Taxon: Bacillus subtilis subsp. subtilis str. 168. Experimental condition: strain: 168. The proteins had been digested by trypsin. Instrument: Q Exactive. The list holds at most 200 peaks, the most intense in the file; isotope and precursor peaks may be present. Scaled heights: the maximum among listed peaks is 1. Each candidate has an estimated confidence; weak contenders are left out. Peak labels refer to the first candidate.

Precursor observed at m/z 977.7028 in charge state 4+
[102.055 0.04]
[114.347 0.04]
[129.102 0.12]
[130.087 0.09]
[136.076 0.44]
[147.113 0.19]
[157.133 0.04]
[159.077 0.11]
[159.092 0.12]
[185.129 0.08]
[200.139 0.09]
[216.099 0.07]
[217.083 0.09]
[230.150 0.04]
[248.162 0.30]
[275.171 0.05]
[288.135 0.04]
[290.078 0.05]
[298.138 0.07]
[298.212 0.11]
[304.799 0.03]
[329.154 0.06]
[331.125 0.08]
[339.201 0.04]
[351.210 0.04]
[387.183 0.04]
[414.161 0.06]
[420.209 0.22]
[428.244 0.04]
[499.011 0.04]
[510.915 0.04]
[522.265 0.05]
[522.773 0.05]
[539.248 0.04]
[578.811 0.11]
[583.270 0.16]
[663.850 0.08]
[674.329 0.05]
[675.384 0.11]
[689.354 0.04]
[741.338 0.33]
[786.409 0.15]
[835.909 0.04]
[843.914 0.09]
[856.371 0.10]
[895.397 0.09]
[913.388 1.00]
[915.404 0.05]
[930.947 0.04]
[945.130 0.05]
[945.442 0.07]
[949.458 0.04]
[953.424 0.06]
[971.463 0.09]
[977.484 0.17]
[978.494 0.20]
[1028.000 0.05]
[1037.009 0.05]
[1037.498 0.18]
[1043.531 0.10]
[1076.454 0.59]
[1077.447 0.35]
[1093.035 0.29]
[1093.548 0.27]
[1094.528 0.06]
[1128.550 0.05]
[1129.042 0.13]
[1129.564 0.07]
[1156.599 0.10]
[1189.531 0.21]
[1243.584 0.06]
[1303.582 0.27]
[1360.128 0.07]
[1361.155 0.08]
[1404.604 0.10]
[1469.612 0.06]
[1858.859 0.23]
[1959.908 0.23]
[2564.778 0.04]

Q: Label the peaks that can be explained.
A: y1 +K = 147.113, y2 +T = 248.162, y4 +GD = 420.209, y5 +Y = 583.270, y7 +GT = 741.338, y8 +D = 856.371, y9 +G = 913.388, y10 +Y = 1076.454, y11 +L = 1189.531, y12 +N = 1303.582, y13 +T = 1404.604, b3 +GRD = 329.154, b7 = 786.409, b9 +WA = 1043.531, b9++ = 522.265, b10 +L = 1156.599, b10++ = 578.811, b12++ +GL = 663.850, b15++ +MND = 843.914, b17 +GD = 1858.859, b18 +T = 1959.908, b19++ +I = 1037.009, b25++ = 1360.128, y1-H2O = 129.102, y1-NH3 = 130.087, y2-H2O = 230.150, y9-H2O = 895.397, b18-H2O++ = 971.463, b19-H2O++ = 1028.000, b23-H2O++ = 1243.584, int AL-CO = 157.133, int GT = 159.077, int AL = 185.129, int NT = 216.099, int DT = 217.083, int SEN = 331.125, int GDTI = 387.183, imm(E) = 102.055, imm(Y) = 136.076, imm(W) = 159.092

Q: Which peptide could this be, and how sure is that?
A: GRDSKIEWALGLMNDGDTISENTTNLYGDGTYGDTK
Match confidence: confident, 99%

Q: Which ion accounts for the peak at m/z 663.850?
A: The peak at m/z 663.850 is the ion b12++, which here means the first 12 residues (GRDSKIEWALGL), charge 2+.